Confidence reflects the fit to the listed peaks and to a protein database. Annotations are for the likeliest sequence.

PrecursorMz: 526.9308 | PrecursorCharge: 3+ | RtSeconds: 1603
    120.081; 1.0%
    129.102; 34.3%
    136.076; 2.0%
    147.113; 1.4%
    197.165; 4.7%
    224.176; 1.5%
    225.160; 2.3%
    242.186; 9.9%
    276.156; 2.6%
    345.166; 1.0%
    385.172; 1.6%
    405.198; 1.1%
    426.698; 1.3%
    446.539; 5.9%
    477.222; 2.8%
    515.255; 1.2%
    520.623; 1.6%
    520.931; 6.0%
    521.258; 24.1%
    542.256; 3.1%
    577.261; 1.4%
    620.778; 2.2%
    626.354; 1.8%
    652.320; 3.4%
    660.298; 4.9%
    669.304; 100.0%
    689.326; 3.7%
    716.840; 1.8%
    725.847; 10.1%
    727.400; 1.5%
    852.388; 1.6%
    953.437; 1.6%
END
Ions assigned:
147.113	y1+
276.156	y2+
405.198	y3+
542.256	y4+
689.326	y5+
345.166	y5++
852.388	y6+
426.698	y6++
953.437	y7+
477.222	y7++
577.261	y9++
620.778	y10++
669.304	y11++
446.539	y11+++
725.847	y12++
242.186	b2+
626.354	b6+
727.400	b7+
652.320	b11++
716.840	b12++
129.102	y1-H2O+
660.298	y11-H2O++
224.176	b2-H2O+
225.160	b2-NH3+
520.931	parent-H2O+++
521.258	parent-NH3+++
385.172	internal PSAE
120.081	immonium F
136.076	immonium Y
First choice: KIPSAETYFHEEK
Confidence: 0.99
PTMs: none
Calculated mass: 1577.7726 Da
Precursor error: -1.3 ppm
Precursor neutral mass: 1577.771 Da

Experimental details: Conditions of this sample: run type: standard. These are HCD spectra. Source: synthetic peptides.